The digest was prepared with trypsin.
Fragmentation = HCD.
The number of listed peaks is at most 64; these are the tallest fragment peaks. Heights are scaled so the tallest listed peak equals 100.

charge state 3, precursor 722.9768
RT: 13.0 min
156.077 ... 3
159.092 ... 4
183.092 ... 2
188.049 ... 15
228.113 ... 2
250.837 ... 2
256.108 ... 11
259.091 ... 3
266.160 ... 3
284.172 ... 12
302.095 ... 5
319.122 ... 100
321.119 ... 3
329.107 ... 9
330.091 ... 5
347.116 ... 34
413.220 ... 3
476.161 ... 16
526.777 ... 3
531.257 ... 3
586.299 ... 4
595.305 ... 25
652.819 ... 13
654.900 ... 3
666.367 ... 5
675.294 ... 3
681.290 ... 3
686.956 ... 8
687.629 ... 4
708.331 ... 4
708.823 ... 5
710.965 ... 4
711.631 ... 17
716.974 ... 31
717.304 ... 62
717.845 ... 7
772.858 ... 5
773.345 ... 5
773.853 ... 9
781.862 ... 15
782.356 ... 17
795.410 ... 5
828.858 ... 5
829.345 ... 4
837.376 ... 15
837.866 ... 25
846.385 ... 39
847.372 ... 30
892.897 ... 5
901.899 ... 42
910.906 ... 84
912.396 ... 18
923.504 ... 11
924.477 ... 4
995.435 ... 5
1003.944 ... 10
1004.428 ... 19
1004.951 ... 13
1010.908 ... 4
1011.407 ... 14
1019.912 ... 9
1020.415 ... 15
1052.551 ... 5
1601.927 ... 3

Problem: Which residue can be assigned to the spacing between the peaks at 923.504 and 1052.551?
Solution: Difference 129.047, in line with glutamate (E) (residue mass 129.043).

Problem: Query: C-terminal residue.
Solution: Lysine (K)

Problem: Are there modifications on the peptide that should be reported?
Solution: Yes. The peptide carries the following: carbamidomethylation on C1.

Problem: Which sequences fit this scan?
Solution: C(+57.02)WEEEEDHEKERPEHK
Match probability: 0.99

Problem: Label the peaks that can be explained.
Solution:
- y(2), 284.172
- y(5), 666.367
- y(6), 795.410
- y(7), 923.504
- y(8), 1052.551
- y(8)++, 526.777
- y(9)++, 595.305
- y(10)++, 652.819
- y(12)++, 781.862
- y(13)++, 846.385
- y(14)++, 910.906
- y(15)++, 1003.944
- b(2), 347.116
- b(3), 476.161
- b(15)++, 1010.908
- y(2)-H2O, 266.160
- y(9)-H2O++, 586.299
- y(11)-H2O++, 708.331
- y(11)-NH3++, 708.823
- y(12)-H2O++, 772.858
- y(12)-NH3++, 773.345
- y(13)-H2O++, 837.376
- y(13)-NH3++, 837.866
- y(14)-H2O++, 901.899
- y(15)-NH3++, 995.435
- b(2)-H2O, 329.107
- a(2), 319.122
- p-H2O+++, 716.974
- p-NH3+++, 717.304
- int EE, 259.091
- W immonium, 159.092

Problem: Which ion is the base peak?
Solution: Peak at m/z 319.122, assigned a(2): the first 2 residues (CW), charge 1+, minus CO.

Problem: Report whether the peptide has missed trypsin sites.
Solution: n = 1; after K10.